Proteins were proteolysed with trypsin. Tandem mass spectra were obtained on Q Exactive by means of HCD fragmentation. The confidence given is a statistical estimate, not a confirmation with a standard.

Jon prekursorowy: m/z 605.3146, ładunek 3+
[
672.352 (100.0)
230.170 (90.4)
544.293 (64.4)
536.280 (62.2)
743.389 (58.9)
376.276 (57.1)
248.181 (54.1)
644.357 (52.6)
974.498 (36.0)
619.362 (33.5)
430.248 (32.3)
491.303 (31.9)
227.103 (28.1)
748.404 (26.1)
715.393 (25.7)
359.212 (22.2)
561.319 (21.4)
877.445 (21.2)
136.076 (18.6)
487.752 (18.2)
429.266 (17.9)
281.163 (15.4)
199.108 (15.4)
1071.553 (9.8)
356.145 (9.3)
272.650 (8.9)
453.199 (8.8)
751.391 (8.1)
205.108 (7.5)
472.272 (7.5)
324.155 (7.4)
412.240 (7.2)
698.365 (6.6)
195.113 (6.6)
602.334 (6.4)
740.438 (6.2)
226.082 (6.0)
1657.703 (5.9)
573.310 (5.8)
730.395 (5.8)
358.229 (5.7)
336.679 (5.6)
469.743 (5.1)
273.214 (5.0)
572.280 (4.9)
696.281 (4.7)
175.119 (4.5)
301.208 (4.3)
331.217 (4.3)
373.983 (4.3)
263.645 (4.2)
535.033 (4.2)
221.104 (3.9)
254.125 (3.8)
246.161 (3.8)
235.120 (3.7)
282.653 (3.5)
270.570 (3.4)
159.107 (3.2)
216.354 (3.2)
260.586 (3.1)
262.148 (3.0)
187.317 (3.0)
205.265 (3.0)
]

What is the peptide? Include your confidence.
* (+229.16)-EANQAPPEEQDK(+229.16) [near certain]

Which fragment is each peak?
y_1	376.276
y_2	491.303
y_3	619.362
y_4	748.404
y_5	877.445
y_6	974.498
y_6 2+	487.752
y_7	1071.553
y_7 2+	536.280
b_1	359.212
b_2	430.248
b_3	544.293
b_4	672.352
b_5	743.389
y_3-NH3	602.334
y_4-H2O	730.395
b_2-H2O	412.240
a_1	331.217
a_4	644.357
a_5	715.393
PP internal	195.113
PE-CO internal	199.108
PE internal	227.103
PPE internal	324.155
PEE internal	356.145
PPEE internal	453.199
PPEEQD internal	696.281
cleaved tag	230.170

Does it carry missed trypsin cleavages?
No, none.

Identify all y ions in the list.
y1, y2, y3, y4, y5, y6 and y7.

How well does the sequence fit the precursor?
Calculated m/z: 605.3159; error: -2.2 ppm.

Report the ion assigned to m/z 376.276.
The ion observed at m/z 376.276 is y_1. It represents the last residue (K), charge 1+.